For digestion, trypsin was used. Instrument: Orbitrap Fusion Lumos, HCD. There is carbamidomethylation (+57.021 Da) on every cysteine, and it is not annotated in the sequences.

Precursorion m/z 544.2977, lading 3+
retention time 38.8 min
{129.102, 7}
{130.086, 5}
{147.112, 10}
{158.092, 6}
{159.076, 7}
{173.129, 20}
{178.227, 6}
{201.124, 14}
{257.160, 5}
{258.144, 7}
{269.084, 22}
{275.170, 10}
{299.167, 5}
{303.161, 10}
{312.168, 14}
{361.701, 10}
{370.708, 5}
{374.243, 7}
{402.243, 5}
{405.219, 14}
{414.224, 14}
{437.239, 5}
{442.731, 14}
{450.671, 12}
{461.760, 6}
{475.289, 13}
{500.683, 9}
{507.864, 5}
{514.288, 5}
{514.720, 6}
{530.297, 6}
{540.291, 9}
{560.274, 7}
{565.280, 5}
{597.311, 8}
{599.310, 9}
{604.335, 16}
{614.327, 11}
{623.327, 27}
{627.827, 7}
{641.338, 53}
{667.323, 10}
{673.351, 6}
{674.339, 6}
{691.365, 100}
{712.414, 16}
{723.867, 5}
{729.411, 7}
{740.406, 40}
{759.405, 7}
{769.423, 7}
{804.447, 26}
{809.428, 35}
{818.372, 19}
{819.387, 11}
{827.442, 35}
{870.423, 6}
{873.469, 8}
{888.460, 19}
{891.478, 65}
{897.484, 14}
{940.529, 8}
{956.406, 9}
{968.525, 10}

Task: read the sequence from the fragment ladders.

Precursor neutral mass is 1629.871 Da (m/z 544.2977, charge state 3+).

y series from the C-terminal end, starting value H2O + H+ (19.018):
y1 147.112: +128.094 = K
y2 275.170: +128.058 = Q
y3 374.243: +99.073 = V
y4 475.289: +101.046 = T
y5 604.335: +129.046 = E
y6 691.365: +87.030 = S
y7 804.447: +113.082 = L/I
y8 891.478: +87.031 = S
The whole peptide (MH+) lies 739.40 above the last y ion, matching a gap, left open

b ions read from the N-terminal end; the starting point is a proton (1.007):
b? 540.291: +539.284 = a gap, left open
b? 641.338: +101.047 = T
b? 740.406: +99.068 = V
b? 827.442: +87.036 = S
b? 940.529: +113.087 = L/I

These singly charged ions give only part of the sequence: <gap 539.284>TVSLSETVQK. Mass does not tell L from I, so L stands for either.

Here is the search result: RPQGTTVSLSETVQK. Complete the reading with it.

539.284 = RPQGT (calculated 539.282)
Calculated mass 1629.869 Da; observed 1629.871 Da.

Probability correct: 99%
Peak labels: {"y1-H2O": 129.102, "y1-NH3": 130.086, "y1": 147.112, "int. GT": 159.076, "int. TV-CO": 173.129, "int. TV": 201.124, "y2-H2O": 257.160, "y2-NH3": 258.144, "y2": 275.170, "b6-H2O^2+": 312.168, "b7-H2O^2+": 361.701, "b7^2+": 370.708, "y3": 374.243, "b8-H2O^2+": 405.219, "b8^2+": 414.224, "y8-H2O^2+": 437.239, "b9-H2O^2+": 461.760, "y4": 475.289, "b10^2+": 514.288, "b5": 540.291, "y5": 604.335, "b6-H2O": 623.327, "b6": 641.338, "y6-H2O": 673.351, "y6-NH3": 674.339, "y6": 691.365, "a7": 712.414, "b7": 740.406, "y7": 804.447, "b8-H2O": 809.428, "b8": 827.442, "y8-H2O": 873.469, "y8": 891.478, "b9": 940.529}